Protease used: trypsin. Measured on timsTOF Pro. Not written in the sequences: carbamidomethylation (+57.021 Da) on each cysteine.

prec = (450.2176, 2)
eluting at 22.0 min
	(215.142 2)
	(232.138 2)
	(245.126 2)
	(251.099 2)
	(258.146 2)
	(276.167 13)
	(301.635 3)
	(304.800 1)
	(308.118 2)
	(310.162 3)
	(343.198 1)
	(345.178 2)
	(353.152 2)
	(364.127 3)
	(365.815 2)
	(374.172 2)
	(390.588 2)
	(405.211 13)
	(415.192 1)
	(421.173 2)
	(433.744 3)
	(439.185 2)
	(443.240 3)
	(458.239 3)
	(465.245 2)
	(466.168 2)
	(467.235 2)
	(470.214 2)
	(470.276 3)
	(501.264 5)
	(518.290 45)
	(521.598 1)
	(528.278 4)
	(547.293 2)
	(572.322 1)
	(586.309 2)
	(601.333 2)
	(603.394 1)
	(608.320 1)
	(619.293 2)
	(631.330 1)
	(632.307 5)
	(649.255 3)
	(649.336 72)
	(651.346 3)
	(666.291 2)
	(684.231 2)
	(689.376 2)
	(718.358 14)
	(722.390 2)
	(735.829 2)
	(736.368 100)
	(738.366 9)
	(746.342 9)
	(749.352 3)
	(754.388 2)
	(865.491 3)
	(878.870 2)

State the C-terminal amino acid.
The residue is arginine (R).

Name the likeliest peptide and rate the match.
YSMLETR, probability 0.99

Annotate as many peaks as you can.
y2 = 276.167, y3 = 405.211, y4 = 518.290, y5 = 649.336, y6 = 736.368, y4-NH3 = 501.264, y5-H2O = 631.330, y5-NH3 = 632.307, y6-H2O = 718.358, MLE internal = 374.172